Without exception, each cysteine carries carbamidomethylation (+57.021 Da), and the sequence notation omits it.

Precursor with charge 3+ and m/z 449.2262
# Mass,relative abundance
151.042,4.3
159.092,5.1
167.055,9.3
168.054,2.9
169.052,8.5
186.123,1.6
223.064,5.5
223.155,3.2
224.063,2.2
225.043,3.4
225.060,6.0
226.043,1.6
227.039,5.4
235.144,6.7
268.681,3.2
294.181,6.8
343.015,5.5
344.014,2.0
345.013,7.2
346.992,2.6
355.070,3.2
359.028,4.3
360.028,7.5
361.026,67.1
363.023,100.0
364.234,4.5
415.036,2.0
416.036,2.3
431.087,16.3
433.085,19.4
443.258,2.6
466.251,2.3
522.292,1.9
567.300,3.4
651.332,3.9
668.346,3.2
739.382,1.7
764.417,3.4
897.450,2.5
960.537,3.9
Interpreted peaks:
m/z 235.144: a2+
m/z 159.092: imm W
m/z 567.300: y5+
m/z 668.346: y6+
m/z 897.450: y9+
m/z 466.251: y4+
m/z 739.382: y7+
Match: VYWGTATTGRPH (85%); else none of these (15%)
Modified residues: none
Monoisotopic mass: 1344.6575 Da
Backbone bonds with an ion: 5 of 11
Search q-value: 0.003
Neutral mass: 1344.657 Da
Termini: one end was not made by the enzyme

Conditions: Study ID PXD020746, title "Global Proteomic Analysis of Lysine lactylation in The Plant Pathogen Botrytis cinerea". Sample conditions: organism: Botrytis cinerea; strain: B05.10; material: mycelium; genotype: wild type; medium: YEPD; extract: anti-lactyllysine enriched tryptic peptides. Protein cleavage by trypsin. Recorded with HCD fragmentation (instrument: Q Exactive HF).